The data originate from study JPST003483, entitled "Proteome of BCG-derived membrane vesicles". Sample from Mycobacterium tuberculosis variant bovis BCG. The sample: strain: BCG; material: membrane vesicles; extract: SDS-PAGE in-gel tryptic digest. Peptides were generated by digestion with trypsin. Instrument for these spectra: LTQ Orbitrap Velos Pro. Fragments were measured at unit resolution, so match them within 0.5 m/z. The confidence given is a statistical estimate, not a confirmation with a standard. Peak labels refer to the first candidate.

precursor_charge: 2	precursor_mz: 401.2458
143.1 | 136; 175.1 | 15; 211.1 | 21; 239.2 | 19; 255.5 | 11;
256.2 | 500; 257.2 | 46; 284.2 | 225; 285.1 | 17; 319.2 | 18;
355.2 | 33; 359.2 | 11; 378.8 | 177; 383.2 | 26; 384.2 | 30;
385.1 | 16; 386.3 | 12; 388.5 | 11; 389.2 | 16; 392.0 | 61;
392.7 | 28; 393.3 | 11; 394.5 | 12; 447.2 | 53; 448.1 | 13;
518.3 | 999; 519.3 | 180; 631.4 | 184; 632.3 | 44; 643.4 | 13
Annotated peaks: 143.1 a1, 256.2 a2, 284.2 b2, 355.2 b3, 447.2 y4, 448.1 y4 isotope, 518.3 y5, 519.3 y5 isotope, 631.4 y6, 632.3 y6 isotope
ID: [+57.0215]-ILAQTAK
Assignment confidence: 80%
Next best: none